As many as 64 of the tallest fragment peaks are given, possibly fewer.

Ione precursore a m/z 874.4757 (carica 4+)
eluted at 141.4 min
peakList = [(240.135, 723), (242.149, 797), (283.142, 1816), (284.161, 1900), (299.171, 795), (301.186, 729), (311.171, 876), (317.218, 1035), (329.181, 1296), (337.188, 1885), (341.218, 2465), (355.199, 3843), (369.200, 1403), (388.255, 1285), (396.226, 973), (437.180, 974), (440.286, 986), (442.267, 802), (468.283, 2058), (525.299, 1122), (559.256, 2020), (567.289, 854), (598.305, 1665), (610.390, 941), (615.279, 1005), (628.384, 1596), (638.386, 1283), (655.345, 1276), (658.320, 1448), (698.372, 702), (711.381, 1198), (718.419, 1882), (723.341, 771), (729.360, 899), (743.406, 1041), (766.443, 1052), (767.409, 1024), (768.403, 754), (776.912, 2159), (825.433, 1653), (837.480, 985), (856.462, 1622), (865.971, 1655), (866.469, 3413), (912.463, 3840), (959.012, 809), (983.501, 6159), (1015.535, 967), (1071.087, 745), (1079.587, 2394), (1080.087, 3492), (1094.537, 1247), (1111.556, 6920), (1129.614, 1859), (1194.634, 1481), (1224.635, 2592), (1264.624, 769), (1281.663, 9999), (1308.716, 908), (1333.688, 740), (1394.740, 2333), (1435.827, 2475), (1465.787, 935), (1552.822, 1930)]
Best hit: GNPNALIVTGAVMVGAIETNHPPVTLK[Carboxymethyl]NATPIAR
Assignment confidence: 35%
Competing matches: n/a
Neutral mass: 3493.874 Da
Assigned peaks: 628.384 = y6; 1435.827 = y13; 718.419 = y13²⁺; 959.012 = y17²⁺; 1079.587 = y20²⁺; 1194.634 = y22²⁺; 567.289 = b6; 1394.740 = b15; 1465.787 = b16; 437.180 = b5-NH3; 1080.087 = y20²⁺ M+1

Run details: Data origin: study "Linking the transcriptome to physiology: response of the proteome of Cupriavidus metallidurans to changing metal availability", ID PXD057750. The sample was obtained from Cupriavidus metallidurans CH34. Ultrasonication, ultracentrifugation into soluble and membrane fractions, SP3 digestion with trypsin/Lys-C, C18 cleanup; 180 min nanoLC gradient, Orbitrap Exploris 480 with FAIMS, label-free. Sample details: medium: Tris-buffered mineral salt medium with sodium gluconate. Proteins were proteolysed with trypsin. Instrument used: Orbitrap Exploris 480. Fragmentation used: HCD.